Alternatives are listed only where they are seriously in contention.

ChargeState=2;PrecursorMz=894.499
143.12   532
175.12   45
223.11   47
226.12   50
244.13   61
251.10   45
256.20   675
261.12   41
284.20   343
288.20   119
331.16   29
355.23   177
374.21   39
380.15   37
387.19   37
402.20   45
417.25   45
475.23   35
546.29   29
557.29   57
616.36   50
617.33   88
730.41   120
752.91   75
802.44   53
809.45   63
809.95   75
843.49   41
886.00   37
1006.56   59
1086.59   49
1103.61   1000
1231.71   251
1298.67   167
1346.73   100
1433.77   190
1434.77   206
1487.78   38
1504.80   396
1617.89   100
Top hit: (+57.02)-ILASDKPYILAEELR
ID confidence: probable, 85%
Chemical formula: C81H134N20O25 | Monoisotopic mass: 1786.9829 Da | Source protein: Alpha-actinin-2 (Actn2, Q9JI91) | Measured neutral mass: 1786.983 Da
Assignments:
143.12: a1
175.12: y1
244.13: internal DK
256.20: a2
261.12: internal PY
284.20: b2
288.20: y2
331.16: internal SDK
355.23: b3
374.21: internal PYI
387.19: internal LASD
402.20: internal ASDK
417.25: y3
546.29: y4
557.29: b5
616.36: y10++
617.33: y5
730.41: y6
752.91: y13++
809.45: y14++
809.95: y14++ M+1
843.49: y7
1006.56: y8
1086.59: y9-NH3
1103.61: y9
1231.71: y10
1346.73: y11
1433.77: y12
1434.77: y12 M+1
1487.78: y13-NH3
1504.80: y13
1617.89: y14

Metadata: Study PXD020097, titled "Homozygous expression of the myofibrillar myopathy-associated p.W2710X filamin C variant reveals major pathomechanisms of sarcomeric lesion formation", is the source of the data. Species sampled: Mus musculus. The sample: material: soleus muscle fiber sarcoplasm, laser-microdissected; extract: tryptic digest. Protein digestion was performed with trypsin. The measurements were made on Q Exactive.